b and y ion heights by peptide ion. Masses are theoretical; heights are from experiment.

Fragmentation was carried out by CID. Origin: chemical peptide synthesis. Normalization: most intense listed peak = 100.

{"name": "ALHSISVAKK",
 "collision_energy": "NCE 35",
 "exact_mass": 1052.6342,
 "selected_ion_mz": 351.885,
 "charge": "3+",
 "mz": [609.336,532.345,522.303,491.806,454.272,445.313,435.264,409.219,390.224,366.734,346.245,323.218,322.187,305.171,275.208,266.676,261.655,223.160,185.128,173.626,147.113],
 "rel_int": [9,14,4,9,5,19,89,3,3,15,100,6,8,5,5,14,2,9,11,3,8],
 "ion": ["b6","y5","b5","y9++","b9++","y4","y8++","b4","b8++","y7++","y3","y6++","b3","b6++","y2","y5++","b5++","y4++","b2","y3++","y1"]}

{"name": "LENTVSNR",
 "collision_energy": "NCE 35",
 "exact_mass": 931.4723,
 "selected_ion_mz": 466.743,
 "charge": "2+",
 "mz": [819.396,690.353,644.325,576.310,557.293,475.262,458.225,410.201,376.194,357.177,345.680,289.162,243.134,175.119],
 "rel_int": [5,100,2,18,30,28,77,3,74,12,4,6,47,1],
 "ion": ["y7","y6","b6","y5","b5","y4","b4","y7++","y3","b3","y6++","y2","b2","y1"]}

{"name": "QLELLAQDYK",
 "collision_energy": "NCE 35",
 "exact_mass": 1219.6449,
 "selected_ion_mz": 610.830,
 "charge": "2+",
 "mz": [1074.547,979.509,911.483,850.467,796.456,737.383,668.398,624.299,597.361,553.262,490.258,484.277,425.737,425.203,371.193,310.176,242.150],
 "rel_int": [2,23,8,21,2,48,3,100,7,30,2,4,3,13,6,20,6],
 "ion": ["b9","y8","b8","y7","b7","y6","b6","y5","b5","y4","y8++","b4","y7++","y3","b3","y2","b2"]}

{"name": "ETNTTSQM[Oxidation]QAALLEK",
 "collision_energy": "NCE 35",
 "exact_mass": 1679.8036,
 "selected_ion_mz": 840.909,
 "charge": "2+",
 "mz": [1534.705,1405.663,1336.678,1292.579,1235.630,1179.495,1134.582,1108.458,1047.550,1037.420,919.492,909.362,776.388,772.456,762.326,725.864,668.842,644.398,634.268,618.319,573.361,567.795,547.236,524.279,502.324,446.188,389.239,345.140,276.155],
 "rel_int": [8,11,9,21,35,12,100,7,29,5,34,4,5,22,4,27,10,22,2,7,37,2,5,1,41,4,41,2,11],
 "ion": ["b14","b13","y12","b12","y11","b11","y10","b10","y9","b9","y8","b8","y14++","y7","b7","y13++","y12++","y6","b6","y11++","y5","y10++","b5","y9++","y4","b4","y3","b3","y2"]}

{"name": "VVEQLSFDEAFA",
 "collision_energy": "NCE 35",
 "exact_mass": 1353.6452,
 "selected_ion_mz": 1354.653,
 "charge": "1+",
 "mz": [1265.605,1156.516,1118.536,1047.499,1027.473,918.457,899.415,803.430,786.330,656.361,569.329],
 "rel_int": [100,3,66,16,3,10,3,7,4,2,3],
 "ion": ["b11","y10","b10","b9","y9","b8","y8","b7","y7","b6","b5"]}

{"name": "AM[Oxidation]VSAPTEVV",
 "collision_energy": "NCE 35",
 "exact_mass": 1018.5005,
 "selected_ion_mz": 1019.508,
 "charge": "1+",
 "mz": [902.429,803.360,801.435,702.367,674.318,615.335,544.298,476.217,447.245],
 "rel_int": [100,41,7,9,5,18,95,5,1],
 "ion": ["b9","b8","y8","y7","b7","y6","y5","b5","y4"]}

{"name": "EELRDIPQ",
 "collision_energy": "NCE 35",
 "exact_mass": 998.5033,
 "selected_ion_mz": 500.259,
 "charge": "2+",
 "mz": [756.389,741.425,643.305,628.341,472.240,435.738,427.224,372.177,371.216,357.213,259.092,244.129,147.076],
 "rel_int": [50,4,2,2,3,2,11,1,2,2,2,100,3],
 "ion": ["b6","y6","b5","y5","y4","y7++","b7++","b3","y6++","y3","b2","y2","y1"]}

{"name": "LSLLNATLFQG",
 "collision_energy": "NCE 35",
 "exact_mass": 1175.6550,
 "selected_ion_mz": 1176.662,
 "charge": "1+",
 "mz": [1101.630,1063.578,976.546,973.572,863.462,826.503,750.378,713.419,636.335,612.372,565.298,464.250,351.166],
 "rel_int": [100,1,6,58,6,46,6,13,6,7,16,1,2],
 "ion": ["b10","y10","y9","b9","y8","b8","y7","b7","y6","b6","y5","y4","y3"]}

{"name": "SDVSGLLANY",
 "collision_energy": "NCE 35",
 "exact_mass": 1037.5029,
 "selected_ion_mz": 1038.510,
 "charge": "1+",
 "mz": [857.436,836.451,743.393,737.383,672.356,650.351,593.329,559.272,480.245,446.188,367.161],
 "rel_int": [75,6,100,14,62,8,4,22,12,1,1],
 "ion": ["b9","y8","b8","y7","b7","y6","y5","b6","y4","b5","y3"]}

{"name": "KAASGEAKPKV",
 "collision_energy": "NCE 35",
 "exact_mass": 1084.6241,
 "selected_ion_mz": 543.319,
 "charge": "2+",
 "mz": [957.536,886.499,840.457,815.462,743.405,728.430,615.310,542.366,484.780,479.272,471.329,443.753,420.732,415.230,408.235,372.206,343.234,246.181,200.139],
 "rel_int": [34,35,10,14,66,13,9,2,100,19,11,3,6,7,2,1,36,6,2],
 "ion": ["y10","y9","b9","y8","b8","y7","b7","y5","b10++","y10++","y4","y9++","b9++","b5","y8++","b8++","y3","y2","b2"]}

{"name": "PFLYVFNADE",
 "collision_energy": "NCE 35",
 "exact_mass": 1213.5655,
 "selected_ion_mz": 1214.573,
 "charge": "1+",
 "mz": [1117.520,1067.520,970.452,952.493,881.456,857.368,767.413,694.304,620.344,595.236,521.276,448.167,358.213],
 "rel_int": [1,100,9,78,27,15,55,12,38,14,21,3,6],
 "ion": ["y9","b9","y8","b8","b7","y7","b6","y6","b5","y5","b4","y4","b3"]}

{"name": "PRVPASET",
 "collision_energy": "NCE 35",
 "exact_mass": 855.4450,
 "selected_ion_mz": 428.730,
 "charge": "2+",
 "mz": [737.394,608.352,603.298,521.319,504.230,450.282,407.177,380.203,369.201,353.230,336.140,304.679,261.163,254.161,249.108],
 "rel_int": [60,22,7,20,14,1,4,2,100,19,4,4,2,9,4],
 "ion": ["b7","b6","y6","b5","y5","b4","y4","y7++","b7++","b3","y3","b6++","b5++","b2","y2"]}

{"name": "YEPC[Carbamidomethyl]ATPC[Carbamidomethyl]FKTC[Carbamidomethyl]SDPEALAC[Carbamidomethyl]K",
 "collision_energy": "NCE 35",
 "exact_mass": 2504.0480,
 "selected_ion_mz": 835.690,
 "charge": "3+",
 "mz": [1106.978,978.437,942.918,892.394,788.397,722.281],
 "rel_int": [100,12,18,29,18,6],
 "ion": ["y19++","y17++","y16++","y15++","y7","b6"]}